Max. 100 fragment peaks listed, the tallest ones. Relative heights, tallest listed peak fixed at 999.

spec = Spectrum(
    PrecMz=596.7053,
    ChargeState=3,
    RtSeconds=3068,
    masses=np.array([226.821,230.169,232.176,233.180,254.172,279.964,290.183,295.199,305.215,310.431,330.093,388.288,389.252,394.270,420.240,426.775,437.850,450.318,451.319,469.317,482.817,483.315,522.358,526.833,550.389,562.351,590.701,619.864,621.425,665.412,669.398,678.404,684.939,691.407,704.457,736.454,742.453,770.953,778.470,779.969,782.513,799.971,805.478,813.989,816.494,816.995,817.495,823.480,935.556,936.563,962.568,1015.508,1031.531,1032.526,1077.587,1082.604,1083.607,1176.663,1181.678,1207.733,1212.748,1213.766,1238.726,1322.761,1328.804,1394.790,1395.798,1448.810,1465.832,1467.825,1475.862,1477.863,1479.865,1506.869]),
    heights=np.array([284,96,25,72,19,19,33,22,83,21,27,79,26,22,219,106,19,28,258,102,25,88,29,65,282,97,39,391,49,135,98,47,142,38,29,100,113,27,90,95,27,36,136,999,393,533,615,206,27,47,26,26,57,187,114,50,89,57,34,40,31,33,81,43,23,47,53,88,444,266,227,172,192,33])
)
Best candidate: [+304.2071]-DK[+304.2071]ISADVK[+304.2071] (prob. 0.99)
Formula: C61[13C]21H141N13[15N]6O23
Monoisotopic mass: 1787.0974 Da
Bonds covered: 7 of 7
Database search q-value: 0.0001
From protein: Glutamyl-tRNA amidotransferase (Bd0240, Q6MR59)
Residues: 5-12
Precursor neutral mass: 1787.094 Da
Residues the ladder does not order: none
What each peak is: 619.86 b6++; 550.39 y2; 451.32 y1; 420.24 b1; 823.48 y5; 684.94 y7++; 805.48 y5-H2O; 665.41 y3; 426.78 b2++; 736.45 y4; 669.40 b7++; 562.35 b5++; 483.32 b3++; 305.22 whole tag; 1238.73 b6; 526.83 b4++; 936.56 y6; 590.70 precursor-H2O+++; 704.46 K[+304.2071]ISA internal

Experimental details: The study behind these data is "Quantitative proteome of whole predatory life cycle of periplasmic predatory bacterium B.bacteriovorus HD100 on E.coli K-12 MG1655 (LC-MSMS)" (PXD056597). This one is from Bdellovibrio bacteriovorus HD100. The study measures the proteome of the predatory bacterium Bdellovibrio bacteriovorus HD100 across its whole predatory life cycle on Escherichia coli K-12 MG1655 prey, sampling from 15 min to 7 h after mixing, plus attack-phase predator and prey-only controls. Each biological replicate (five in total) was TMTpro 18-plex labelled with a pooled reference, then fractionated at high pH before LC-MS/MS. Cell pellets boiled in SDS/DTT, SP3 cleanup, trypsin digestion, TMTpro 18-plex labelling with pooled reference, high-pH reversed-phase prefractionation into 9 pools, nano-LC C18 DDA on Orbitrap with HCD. Protease: trypsin. These spectra were measured on Orbitrap Fusion Lumos.